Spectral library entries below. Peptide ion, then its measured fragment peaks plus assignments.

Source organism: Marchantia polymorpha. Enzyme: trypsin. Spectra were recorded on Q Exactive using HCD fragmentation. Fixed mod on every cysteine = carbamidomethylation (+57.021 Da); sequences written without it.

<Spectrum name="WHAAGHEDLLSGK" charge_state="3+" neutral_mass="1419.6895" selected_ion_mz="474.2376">
<Mz>102.056 110.072 120.081 129.103 130.087 132.081 143.119 147.113 159.092 166.062 170.061 171.113 173.129 175.120 186.124 187.145 191.103 197.129 199.181 201.123 203.103 204.135 209.104 215.140 223.618 224.118 227.175 228.135 229.118 231.098 233.165 239.177 242.151 245.151 245.186 247.129 284.198 286.179 291.167 304.187 307.120 308.145 322.142 324.145 330.654 344.181 354.167 357.251 359.650 385.244 404.251 412.212 444.173 449.734 452.691 456.284 468.562 478.247 500.717 509.230 549.284 617.815 632.362 761.404</Mz>
<height>130 467 177 349 257 77 156 225 623 85 108 371 73 76 79 94 273 67 375 70 293 166 124 313 81 146 394 104 65 1000 70 117 87 108 588 424 244 164 317 134 149 109 81 310 69 142 125 130 88 243 72 199 213 75 76 224 236 104 99 69 170 88 119 116</height>
<ann>"immonium E" "immonium H" "" "y1-H2O" "y1-NH3" "" "" "y1" "immonium W" "" "" "" "" "" "y2-H2O" "" "" "" "" "" "" "y2" "" "" "" "" "" "" "" "" "" "" "" "" "" "" "" "" "y3" "" "" "" "" "b2" "b6^2+" "" "" "" "" "" "y4" "y12^3+" "" "y8^2+" "b8^2+" "" "parent-NH3^3+" "y9^2+" "" "b9^2+" "y11^2+" "y12^2+" "y6" "y7"</ann>
</Spectrum>
Probability correct: 0.99

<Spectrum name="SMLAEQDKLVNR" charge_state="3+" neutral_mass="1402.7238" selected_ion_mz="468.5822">
<Mz>101.072 102.056 104.053 106.050 120.081 129.103 136.076 142.098 143.082 146.064 147.113 157.134 167.093 173.092 175.120 179.049 184.120 185.129 191.085 199.182 201.088 207.113 217.137 219.080 219.136 228.134 235.110 236.072 242.151 261.124 277.652 289.164 315.204 339.169 340.160 367.274 371.229 388.230 401.288 409.293 427.748 428.243 437.255 457.241 492.271 501.264 501.322 536.794 545.304 554.294 580.347 587.390 593.334 600.818 629.410 689.375 690.369 702.419 717.360 718.351 744.439 773.448 872.498 1001.529</Mz>
<height>129 112 92 123 141 280 702 116 1000 55 108 274 86 74 154 160 120 218 692 48 91 265 47 326 70 47 69 68 59 94 100 95 48 65 47 155 56 128 78 501 77 122 49 82 142 60 94 458 115 50 114 122 589 70 119 117 46 244 332 113 130 112 77 48</height>
<ann>"immonium Q" "immonium E" "immonium M" "" "" "" "" "" "" "" "" "" "" "" "y1" "" "" "" "a2" "" "" "" "" "b2" "" "" "" "" "" "" "" "y2" "y5^2+" "" "" "" "" "y3" "" "" "y7-H2O^2+" "y7-NH3^2+" "" "" "y8-H2O^2+" "" "y4" "y9^2+" "" "" "" "" "y10^2+" "" "y5" "" "" "" "" "" "y6" "" "y7" "y8"</ann>
</Spectrum>
Probability correct: 0.99

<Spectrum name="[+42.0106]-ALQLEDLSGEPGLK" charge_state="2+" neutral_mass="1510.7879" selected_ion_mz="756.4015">
<Mz>101.071 129.102 130.086 131.118 147.113 155.082 157.133 169.097 171.113 185.129 197.128 199.107 199.144 214.155 225.123 226.155 227.139 242.150 244.165 245.077 260.197 268.165 286.175 310.212 313.186 317.218 355.197 355.234 358.161 370.210 371.190 372.260 396.262 414.271 423.259 455.296 468.212 468.282 469.193 486.220 525.305 541.262 543.313 582.267 597.326 599.303 600.335 634.330 677.865 678.366 687.367 697.426 712.350 761.911 762.410 768.463 800.451 915.479 940.547 1026.510 1044.521 1157.606 1268.633 1354.730</Mz>
<height>157 60 36 72 91 64 33 21 21 33 32 22 28 49 51 40 554 628 184 25 41 80 24 30 23 45 548 36 29 39 32 95 44 1000 21 21 20 247 35 45 36 25 37 22 65 74 192 73 47 48 271 57 63 36 48 26 131 204 23 43 284 204 21 23</height>
<ann>"immonium Q" "y1-H2O" "y1-NH3" "" "y1" "internal PG" "" "" "internal GL" "" "" "" "a2" "internal LQ-CO" "" "" "b2" "internal LQ" "" "internal ED" "y2" "internal PGL" "" "" "" "y3" "b3" "internal LQL" "internal LED" "" "internal QLE" "" "y4-H2O" "y4" "" "" "" "b4" "" "internal QLED" "y5-H2O" "" "y5" "" "b5" "" "y6" "y12-H2O^2+" "" "" "y7" "" "b6" "" "" "" "y8" "y9" "" "y10-H2O" "y10" "y11" "y12-NH3" ""</ann>
</Spectrum>
Probability correct: 0.99

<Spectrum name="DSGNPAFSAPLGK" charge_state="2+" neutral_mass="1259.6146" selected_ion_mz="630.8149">
<Mz>101.071 102.056 104.054 110.072 120.081 129.103 130.050 136.076 141.103 147.077 157.135 166.114 169.098 171.114 172.072 173.130 175.072 175.120 185.056 185.129 185.165 186.089 186.125 199.181 201.124 203.067 204.135 207.113 210.026 217.083 219.135 223.157 227.176 228.135 235.109 242.078 251.152 255.062 259.104 299.173 329.110 330.167 374.131 412.256 414.271 429.237 441.144 441.300 442.267 444.255 485.311 522.290 525.197 572.341 636.347 648.297 719.412 756.348 770.404 787.893 790.442 816.381 887.502 1032.462</Mz>
<height>264 154 100 238 288 463 188 231 199 120 230 489 274 135 140 171 443 275 234 453 128 210 176 557 162 421 230 108 143 191 111 104 200 164 149 365 106 145 117 369 345 229 350 102 993 126 339 250 109 454 124 153 174 398 121 125 380 99 105 104 221 185 1000 121</height>
<ann>"" "" "" "" "immonium F" "y1-H2O" "" "" "" "" "" "" "" "" "" "" "a2" "" "b2-H2O" "" "" "" "y2-H2O" "" "" "b2" "y2" "" "" "" "" "" "" "" "" "b3-H2O" "" "" "internal SGN" "" "" "" "b4" "" "y4" "" "" "" "" "y9^2+" "y5" "" "b6-NH3" "y6" "" "" "y7" "" "" "" "y8" "" "y9" ""</ann>
</Spectrum>
Probability correct: 0.99

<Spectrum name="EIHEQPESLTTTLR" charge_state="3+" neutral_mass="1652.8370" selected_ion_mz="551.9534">
<Mz>102.056 104.053 110.072 116.071 120.081 129.103 173.129 175.120 185.093 199.108 201.124 203.103 213.087 215.140 227.103 231.098 237.135 267.109 278.167 285.158 288.203 296.122 304.162 314.134 327.158 336.162 362.183 367.675 380.193 389.251 395.167 432.201 451.230 465.227 466.710 475.715 479.223 490.299 491.230 500.274 508.253 509.233 526.264 555.325 591.348 596.306 614.316 619.284 637.295 663.310 681.322 704.431 745.355 773.453 791.463 792.347 810.364 828.393 846.397 863.387 911.408 932.410 950.423 975.445</Mz>
<height>421 342 150 69 161 185 168 438 72 180 112 179 77 176 273 145 54 60 77 55 68 76 137 78 59 82 111 78 143 223 100 70 227 65 75 61 60 542 87 55 116 131 72 102 1000 61 283 319 593 135 454 183 220 89 542 58 259 126 64 59 118 139 117 60</height>
<ann>"a1" "" "immonium H" "" "" "" "internal SL-CO" "y1" "internal TT-H2O" "internal PE-CO" "internal SL" "internal TT" "" "a2" "internal PE" "" "" "internal HE" "" "" "y2" "internal PES-H2O" "" "internal PES" "" "" "b3-H2O" "b6^2+" "b3" "y3" "internal HEQ" "b7^2+" "" "" "b8-H2O^2+" "b8^2+" "" "y4" "b4-H2O" "y9-H2O^2+" "internal IHEQ" "b4" "" "" "y5" "" "" "b5-H2O" "b5" "" "" "y6" "" "y7-H2O" "y7" "" "" "" "" "b7" "" "b8-H2O" "b8" ""</ann>
</Spectrum>
Probability correct: 0.99